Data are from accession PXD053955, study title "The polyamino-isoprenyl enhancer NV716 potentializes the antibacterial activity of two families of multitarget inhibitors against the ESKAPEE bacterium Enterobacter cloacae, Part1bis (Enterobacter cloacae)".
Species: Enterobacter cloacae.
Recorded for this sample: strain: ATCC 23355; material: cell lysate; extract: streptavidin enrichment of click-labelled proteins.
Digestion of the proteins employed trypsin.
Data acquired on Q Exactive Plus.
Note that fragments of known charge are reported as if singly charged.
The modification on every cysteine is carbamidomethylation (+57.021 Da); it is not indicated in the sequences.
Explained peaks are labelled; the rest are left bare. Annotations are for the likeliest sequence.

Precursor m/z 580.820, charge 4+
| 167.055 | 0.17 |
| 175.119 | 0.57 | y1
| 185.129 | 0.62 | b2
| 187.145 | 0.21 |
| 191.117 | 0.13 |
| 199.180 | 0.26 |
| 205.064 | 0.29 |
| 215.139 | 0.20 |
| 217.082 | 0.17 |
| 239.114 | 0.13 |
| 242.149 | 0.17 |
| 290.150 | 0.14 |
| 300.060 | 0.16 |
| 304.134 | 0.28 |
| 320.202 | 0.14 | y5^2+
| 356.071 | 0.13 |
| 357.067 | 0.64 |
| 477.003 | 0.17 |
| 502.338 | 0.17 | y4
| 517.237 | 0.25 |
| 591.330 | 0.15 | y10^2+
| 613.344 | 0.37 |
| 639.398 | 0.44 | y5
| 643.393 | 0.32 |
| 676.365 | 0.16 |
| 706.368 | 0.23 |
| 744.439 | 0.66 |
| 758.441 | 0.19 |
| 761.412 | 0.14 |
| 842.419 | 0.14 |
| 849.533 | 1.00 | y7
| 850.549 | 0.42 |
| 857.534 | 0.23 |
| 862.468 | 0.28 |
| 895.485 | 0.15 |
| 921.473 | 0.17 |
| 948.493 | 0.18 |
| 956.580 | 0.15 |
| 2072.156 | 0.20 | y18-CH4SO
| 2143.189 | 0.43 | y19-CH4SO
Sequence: LAAQYHTQLLGQM[Oxidation]PLHITLR
Certainty: 90%
Modified residues: oxidation on M13
Formula: C104H170N30O28S
Calculated mass: 2319.2522 Da
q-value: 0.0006
Precursor neutral mass: 2319.251 Da